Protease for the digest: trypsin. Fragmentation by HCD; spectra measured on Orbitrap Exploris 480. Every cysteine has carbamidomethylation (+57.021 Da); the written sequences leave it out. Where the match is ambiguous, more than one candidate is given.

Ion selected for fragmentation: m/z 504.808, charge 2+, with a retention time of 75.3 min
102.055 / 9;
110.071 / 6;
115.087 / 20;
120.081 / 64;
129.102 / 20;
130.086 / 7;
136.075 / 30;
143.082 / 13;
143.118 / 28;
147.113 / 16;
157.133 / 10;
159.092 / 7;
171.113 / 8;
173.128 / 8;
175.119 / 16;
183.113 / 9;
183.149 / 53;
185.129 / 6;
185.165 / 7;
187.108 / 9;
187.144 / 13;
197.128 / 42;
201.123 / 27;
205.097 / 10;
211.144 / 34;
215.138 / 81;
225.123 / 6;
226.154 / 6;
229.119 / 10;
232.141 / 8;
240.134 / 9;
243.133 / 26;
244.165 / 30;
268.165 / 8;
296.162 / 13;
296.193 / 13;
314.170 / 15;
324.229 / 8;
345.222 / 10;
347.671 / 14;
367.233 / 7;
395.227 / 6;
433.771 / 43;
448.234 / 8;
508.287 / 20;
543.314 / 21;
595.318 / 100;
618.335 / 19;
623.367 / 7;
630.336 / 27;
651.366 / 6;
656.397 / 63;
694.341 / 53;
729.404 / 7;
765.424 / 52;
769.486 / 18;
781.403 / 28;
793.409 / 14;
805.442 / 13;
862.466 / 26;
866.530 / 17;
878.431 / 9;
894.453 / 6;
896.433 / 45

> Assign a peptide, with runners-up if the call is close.
AAPILGIEPK
Assignment confidence: 99%

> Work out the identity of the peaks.
656.40: y6; 433.77: y8(2+); 244.17: y2; 543.31: y5; 129.10: y1-H2O; 115.09: a2; 769.49: y7; 866.53: y8; 147.11: y1; 143.08: b2; 240.13: b3; 102.06: Imm-E; 130.09: y1-NH3; 226.15: y2-H2O
Probably mixed in: ELAVSYLGR, charge 2, m/z 504.28; its peaks: 175.12: y1; 232.14: y2; 243.13: b2; 314.17: b3; 345.22: y3; 508.29: y4; 595.32: y5; 765.42: y7